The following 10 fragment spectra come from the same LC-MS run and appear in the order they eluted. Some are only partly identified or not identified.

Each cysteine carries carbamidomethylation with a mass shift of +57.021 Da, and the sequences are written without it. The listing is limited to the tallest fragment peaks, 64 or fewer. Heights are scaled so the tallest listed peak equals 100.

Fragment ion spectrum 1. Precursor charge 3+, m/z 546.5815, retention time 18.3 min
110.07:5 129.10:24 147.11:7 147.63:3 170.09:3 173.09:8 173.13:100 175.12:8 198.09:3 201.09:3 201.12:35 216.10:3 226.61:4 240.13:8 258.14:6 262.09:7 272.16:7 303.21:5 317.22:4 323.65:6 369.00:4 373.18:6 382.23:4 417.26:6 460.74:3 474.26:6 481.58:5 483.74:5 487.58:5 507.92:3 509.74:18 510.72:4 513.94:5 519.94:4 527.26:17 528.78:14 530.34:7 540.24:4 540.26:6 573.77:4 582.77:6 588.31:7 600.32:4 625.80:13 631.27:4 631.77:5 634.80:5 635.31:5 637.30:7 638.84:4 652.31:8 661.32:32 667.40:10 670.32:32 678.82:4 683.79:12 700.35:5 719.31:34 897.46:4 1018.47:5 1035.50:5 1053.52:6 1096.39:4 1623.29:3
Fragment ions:
imm. H: 110.07
a2: 173.13
y1: 175.12
internal-SQ-H2O: 198.09
b2: 201.12
internal-SQ: 216.10
b3: 272.16
y2: 303.21
y3: 417.26
y8-H3PO4++: 483.74
y9-H3PO4++: 527.26
y4: 530.34
y10-H2O++: 631.27
y10-H2O++ iso1: 631.77
y11-H3PO4++: 634.80
y11-H3PO4++ iso1: 635.31
y5: 667.40
y12-H3PO4++: 670.32
y11++: 683.79
y12++: 719.31
y7: 897.46
y9-H3PO4: 1053.52
Interpretation: SLASQSS(+79.97)DDHLNKR
Confidence in the match: very likely, 95%
Close rivals: none found
Error: +1.2 ppm

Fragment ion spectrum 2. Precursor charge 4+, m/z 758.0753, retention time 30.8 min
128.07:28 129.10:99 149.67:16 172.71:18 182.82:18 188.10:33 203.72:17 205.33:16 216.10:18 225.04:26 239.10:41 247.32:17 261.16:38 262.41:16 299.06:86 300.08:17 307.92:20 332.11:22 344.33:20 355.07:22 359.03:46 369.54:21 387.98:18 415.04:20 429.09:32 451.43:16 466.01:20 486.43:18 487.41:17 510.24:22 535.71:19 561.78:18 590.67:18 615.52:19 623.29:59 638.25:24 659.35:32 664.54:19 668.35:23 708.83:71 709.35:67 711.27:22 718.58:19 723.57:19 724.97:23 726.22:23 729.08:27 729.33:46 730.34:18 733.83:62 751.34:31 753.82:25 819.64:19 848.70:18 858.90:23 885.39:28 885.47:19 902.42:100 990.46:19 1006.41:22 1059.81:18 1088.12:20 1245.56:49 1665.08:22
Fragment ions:
y1-H2O: 129.10
a2: 188.10
b2: 216.10
y2: 261.16
internal-SED: 332.11
y8++: 510.24
y10++: 623.29
b6: 730.34
p-NH3++++: 753.82
y14++: 858.90
y15++: 902.42
y10: 1245.56
Interpretation: NTEKEQDS(+79.97)DVSEDVKPEEKENEENK
Confidence in the match: very likely, 90%
Close rivals: none found
Error: +1.7 ppm; Protein: SWI/SNF complex subunit SMARCC1 (Smarcc1, P97496); Protein's organism: Mus musculus

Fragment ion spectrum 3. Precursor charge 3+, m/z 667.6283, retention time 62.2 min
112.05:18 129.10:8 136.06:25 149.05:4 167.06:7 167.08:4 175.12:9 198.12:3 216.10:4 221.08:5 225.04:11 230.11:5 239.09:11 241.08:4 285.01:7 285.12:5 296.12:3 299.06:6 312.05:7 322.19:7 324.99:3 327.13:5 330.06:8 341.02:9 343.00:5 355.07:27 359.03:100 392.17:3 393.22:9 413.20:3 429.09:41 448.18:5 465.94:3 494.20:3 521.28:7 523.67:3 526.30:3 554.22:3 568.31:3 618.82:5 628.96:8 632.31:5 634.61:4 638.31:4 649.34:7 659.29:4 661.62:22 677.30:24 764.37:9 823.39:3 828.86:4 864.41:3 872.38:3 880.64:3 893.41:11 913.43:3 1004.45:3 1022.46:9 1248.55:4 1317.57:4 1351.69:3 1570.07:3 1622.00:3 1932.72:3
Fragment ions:
y1: 175.12
a2: 230.11
b2-NH3: 241.08
y2: 322.19
b3-H2O: 327.13
y3: 393.22
y4: 521.28
b5-H2O: 568.31
y5-NH3: 632.31
y5: 649.34
y11-H3PO4++: 659.29
p-H2O+++: 661.62
y6: 764.37
y14-H3PO4++: 823.39
y13++: 828.86
y14++: 872.38
y7: 893.41
y8-H2O: 1004.45
y8: 1022.46
y10: 1248.55
y11-H3PO4: 1317.57
Interpretation: QESLKS(+79.97)PEEEDQQAFR
Confidence in the match: near certain, 98%
Close rivals: none found
Error: +5.3 ppm; Protein: Nestin (Nes, Q6P5H2); Protein's organism: Mus musculus

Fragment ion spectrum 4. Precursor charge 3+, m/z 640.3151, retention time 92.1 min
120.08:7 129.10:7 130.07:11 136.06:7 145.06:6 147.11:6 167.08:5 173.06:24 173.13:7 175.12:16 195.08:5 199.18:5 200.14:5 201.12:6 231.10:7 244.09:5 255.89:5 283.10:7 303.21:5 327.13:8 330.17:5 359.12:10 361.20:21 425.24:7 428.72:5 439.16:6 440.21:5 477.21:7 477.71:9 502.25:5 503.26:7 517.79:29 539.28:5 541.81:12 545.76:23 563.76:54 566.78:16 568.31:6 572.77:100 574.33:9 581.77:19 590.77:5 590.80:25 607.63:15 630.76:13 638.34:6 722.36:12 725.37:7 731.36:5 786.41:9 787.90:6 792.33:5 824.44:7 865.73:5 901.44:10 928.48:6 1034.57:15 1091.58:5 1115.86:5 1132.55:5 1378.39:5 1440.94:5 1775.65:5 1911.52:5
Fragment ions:
y1: 175.12
b2: 231.10
y2: 303.21
b3-H2O: 327.13
internal-LES: 330.17
internal-PLVD: 425.24
b4-H2O: 440.21
y9-H3PO4++: 517.79
y9++: 566.78
y10-H3PO4++: 574.33
y12-H2O++: 722.36
y6-H3PO4: 725.37
y12++: 731.36
y13++: 787.90
y7-H3PO4: 824.44
y9-H3PO4: 1034.57
y9: 1132.55
Interpretation: ETNLESLPLVDT(+79.97)HSKR
Confidence in the match: very likely, 90%
Close rivals: ETNLESLPLVDTHS(+79.97)KR, long shot, 5%
Same sequence; the site is what is uncertain.
Error: +2.0 ppm; Protein: Vimentin (Vim, P20152); Protein's organism: Mus musculus

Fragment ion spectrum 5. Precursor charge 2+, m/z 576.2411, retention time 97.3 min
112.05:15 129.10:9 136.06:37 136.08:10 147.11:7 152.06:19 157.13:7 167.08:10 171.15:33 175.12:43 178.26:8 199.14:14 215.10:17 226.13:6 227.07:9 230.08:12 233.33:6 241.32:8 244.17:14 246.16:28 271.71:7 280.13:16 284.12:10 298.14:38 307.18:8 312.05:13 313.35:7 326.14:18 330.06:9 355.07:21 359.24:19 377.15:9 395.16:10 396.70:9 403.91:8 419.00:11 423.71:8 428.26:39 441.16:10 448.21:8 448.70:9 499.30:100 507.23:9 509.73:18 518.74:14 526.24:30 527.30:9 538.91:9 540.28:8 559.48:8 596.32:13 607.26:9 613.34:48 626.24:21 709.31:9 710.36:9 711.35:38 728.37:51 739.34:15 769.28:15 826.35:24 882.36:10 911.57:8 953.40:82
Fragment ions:
y1: 175.12
internal-DV: 215.10
b2: 227.07
internal-DN: 230.08
y2: 246.16
a3: 298.14
y6-H3PO4++: 307.18
b3: 326.14
y3: 359.24
y4-H3PO4: 428.26
b4: 441.16
y5-H3PO4: 499.30
y4: 526.24
y6-H3PO4: 613.34
b6: 626.24
y7-H3PO4: 728.37
y7: 826.35
Interpretation: (-17.03)-QDVDNAS(+79.97)LAR
Confidence in the match: near certain, 99%
Close rivals: none found
Error: +1.8 ppm; Protein: Vimentin (Vim, P20152); Protein's organism: Mus musculus

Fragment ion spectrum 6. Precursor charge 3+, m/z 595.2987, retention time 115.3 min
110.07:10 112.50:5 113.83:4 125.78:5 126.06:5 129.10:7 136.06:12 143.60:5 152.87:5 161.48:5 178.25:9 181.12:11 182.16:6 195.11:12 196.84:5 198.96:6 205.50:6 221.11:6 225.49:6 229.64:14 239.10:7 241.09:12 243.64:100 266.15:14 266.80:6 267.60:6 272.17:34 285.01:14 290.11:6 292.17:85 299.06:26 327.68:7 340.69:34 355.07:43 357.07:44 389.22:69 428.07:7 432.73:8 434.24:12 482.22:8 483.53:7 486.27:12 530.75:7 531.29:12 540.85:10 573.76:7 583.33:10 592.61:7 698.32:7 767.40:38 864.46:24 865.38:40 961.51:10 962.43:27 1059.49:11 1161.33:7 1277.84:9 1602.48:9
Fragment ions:
internal-APP: 266.15
y2: 272.17
internal-PPP: 292.17
internal-PPPP: 389.22
y8-H3PO4++: 432.73
b5: 434.24
internal-PPPPP: 486.27
b6: 531.29
internal-PPPPPP: 583.33
y7-H3PO4: 767.40
y8-H3PO4: 864.46
y7: 865.38
y9-H3PO4: 961.51
y8: 962.43
y9: 1059.49
Interpretation: AAPPPPPPPPPLESS(+79.97)PR
Confidence in the match: toss-up, 55%
Close rivals: AAPPPPPPPPPLES(+79.97)SPR, long shot, 35%
Same sequence; the site is what is uncertain.
Protein: E3 ubiquitin-protein ligase UBR4 (Ubr4, A2AN08); Protein's organism: Mus musculus

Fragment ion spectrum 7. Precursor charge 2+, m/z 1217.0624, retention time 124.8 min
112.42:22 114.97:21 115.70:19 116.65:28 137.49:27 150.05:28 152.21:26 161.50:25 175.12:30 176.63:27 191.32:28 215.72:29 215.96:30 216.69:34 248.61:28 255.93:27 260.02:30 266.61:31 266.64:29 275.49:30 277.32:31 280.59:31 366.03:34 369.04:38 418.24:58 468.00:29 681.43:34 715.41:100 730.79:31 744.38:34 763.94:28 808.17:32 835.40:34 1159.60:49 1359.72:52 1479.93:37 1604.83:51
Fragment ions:
y1: 175.12
y4: 418.24
y7: 715.41
y12: 1159.60
y14: 1359.72
y17: 1604.83
Interpretation: AESSSS(+79.97)ISSSASLSAANTPTVGVSR
Confidence in the match: long shot, 25%
Close rivals: AESSSSIS(+79.97)SSASLSAANTPTVGVSR, long shot, 15%; AESSS(+79.97)SISSSASLSAANTPTVGVSR, long shot, 15%; AESS(+79.97)SSISSSASLSAANTPTVGVSR, long shot, 15%
Same sequence; the site is what is uncertain.

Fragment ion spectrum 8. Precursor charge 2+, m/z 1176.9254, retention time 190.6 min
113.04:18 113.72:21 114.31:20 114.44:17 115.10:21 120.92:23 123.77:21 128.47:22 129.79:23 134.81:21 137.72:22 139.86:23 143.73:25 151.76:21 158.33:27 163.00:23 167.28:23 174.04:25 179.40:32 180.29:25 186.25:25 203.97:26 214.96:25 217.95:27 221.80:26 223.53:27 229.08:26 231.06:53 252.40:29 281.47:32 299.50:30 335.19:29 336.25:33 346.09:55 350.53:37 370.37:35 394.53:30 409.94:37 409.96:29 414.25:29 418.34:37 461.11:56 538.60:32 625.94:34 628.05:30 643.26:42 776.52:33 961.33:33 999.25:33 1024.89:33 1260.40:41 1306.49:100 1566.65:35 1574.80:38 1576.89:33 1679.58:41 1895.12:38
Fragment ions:
b2: 231.06
b3: 346.09
b4: 461.11
y10: 1260.40
y12-H3PO4: 1306.49
y14-H3PO4: 1566.65
Interpretation: DDDDIDLFGSDDEEES(+79.97)EEAK
Confidence in the match: very likely, 90%
Close rivals: none found
Error: +1.5 ppm

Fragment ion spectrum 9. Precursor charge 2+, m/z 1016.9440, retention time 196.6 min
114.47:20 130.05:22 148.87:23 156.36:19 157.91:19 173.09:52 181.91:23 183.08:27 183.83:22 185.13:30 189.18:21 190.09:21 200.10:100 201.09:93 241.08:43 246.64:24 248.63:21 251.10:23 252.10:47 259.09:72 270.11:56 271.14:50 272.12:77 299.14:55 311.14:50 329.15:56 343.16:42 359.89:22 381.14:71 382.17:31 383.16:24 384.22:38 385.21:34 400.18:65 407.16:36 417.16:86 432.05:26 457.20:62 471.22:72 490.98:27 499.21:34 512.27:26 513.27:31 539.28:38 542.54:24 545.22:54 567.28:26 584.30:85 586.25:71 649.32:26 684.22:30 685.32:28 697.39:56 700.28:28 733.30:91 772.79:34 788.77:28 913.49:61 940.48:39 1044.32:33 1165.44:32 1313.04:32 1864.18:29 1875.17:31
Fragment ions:
y1-H2O: 130.05
a2: 173.09
b2-H2O: 183.08
b2: 201.09
y2-H2O: 259.09
internal-AQA: 271.14
b3: 272.12
internal-EAQ-H2O: 311.14
internal-EAQ: 329.15
b4-H2O: 382.17
b4-NH3: 383.16
internal-AQAL: 384.22
b4: 400.18
internal-QDY: 407.16
y4-H3PO4: 417.16
b5: 471.22
y5-H3PO4: 545.22
b6-NH3: 567.28
b6: 584.30
b7: 697.39
y7-H3PO4: 733.30
b9: 940.48
Interpretation: AEAQALLQDYVSTQS(+79.97)AEE
Confidence in the match: very likely, 90%
Close rivals: AEAQALLQDYVS(+79.97)TQSAEE, long shot, 5%
Same sequence; the site is what is uncertain.
Error: +3.0 ppm

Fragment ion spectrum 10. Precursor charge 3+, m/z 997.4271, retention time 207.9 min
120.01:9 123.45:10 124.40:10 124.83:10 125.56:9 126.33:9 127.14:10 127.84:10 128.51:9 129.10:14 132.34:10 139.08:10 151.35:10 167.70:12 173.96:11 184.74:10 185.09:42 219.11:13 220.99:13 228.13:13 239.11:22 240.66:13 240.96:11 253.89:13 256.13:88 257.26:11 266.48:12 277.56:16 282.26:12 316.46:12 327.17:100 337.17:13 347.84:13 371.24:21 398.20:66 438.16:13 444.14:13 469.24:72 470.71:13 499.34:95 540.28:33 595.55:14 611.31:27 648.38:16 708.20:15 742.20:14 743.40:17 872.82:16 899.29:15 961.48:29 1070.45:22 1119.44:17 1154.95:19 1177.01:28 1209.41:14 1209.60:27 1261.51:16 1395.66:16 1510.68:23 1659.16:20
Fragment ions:
y1-H2O: 129.10
b2: 185.09
a3: 228.13
b3: 256.13
b4: 327.17
b5: 398.20
b6: 469.24
y4: 499.34
b7: 540.28
b8: 611.31
y6: 743.40
y8: 961.48
y19-H3PO4++: 1070.45
y19++: 1119.44
y20++: 1154.95
y22-H3PO4++: 1177.01
y10: 1209.60
y23++: 1261.51
y12: 1395.66
y13: 1510.68
Interpretation: (+42.01)-AAAAAAAAAAGDS(+79.97)DSWDADTFSMEDPVRK
Confidence in the match: toss-up, 55%
Close rivals: (+42.01)-AAAAAAAAAAGDSDS(+79.97)WDADTFSMEDPVRK, toss-up, 40%
Same sequence; the site is what is uncertain.

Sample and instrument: The specimen is from Mus musculus. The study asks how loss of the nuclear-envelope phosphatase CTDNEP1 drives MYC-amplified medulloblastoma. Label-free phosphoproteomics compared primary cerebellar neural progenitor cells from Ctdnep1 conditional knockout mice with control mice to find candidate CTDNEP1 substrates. Conditions of this sample: material: cerebellar neural progenitor cells (primary culture); extract: phosphopeptides. enzyme=trypsin. The mass spectrometer was LTQ Orbitrap Elite.